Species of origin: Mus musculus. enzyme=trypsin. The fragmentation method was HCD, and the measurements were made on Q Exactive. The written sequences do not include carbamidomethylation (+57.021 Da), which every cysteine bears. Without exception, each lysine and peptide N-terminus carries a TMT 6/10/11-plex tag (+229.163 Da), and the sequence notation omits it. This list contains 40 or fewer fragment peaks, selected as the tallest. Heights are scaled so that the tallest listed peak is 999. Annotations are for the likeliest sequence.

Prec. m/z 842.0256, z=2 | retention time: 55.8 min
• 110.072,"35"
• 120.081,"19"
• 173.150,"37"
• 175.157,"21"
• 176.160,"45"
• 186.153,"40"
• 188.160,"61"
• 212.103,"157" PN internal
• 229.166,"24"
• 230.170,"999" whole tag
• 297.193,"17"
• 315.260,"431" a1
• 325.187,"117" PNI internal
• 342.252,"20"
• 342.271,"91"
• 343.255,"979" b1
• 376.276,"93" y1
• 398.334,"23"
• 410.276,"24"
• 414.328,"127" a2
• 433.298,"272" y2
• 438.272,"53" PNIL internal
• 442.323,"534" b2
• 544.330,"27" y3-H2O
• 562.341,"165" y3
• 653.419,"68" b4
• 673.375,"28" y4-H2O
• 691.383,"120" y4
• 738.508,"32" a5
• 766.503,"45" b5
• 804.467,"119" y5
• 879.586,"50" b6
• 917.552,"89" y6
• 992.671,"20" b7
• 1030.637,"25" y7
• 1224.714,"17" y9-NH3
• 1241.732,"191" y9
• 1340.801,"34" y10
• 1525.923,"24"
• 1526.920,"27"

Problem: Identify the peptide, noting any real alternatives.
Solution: IVPNILLEQ(deam)GK (prob. 99%)

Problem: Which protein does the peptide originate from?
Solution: Citrate synthase, mitochondrial (Cs, Q9CZU6), residues 383 to 393.

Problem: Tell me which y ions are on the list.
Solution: y1, y2, y3, y4, y5, y6, y7, y9 and y10.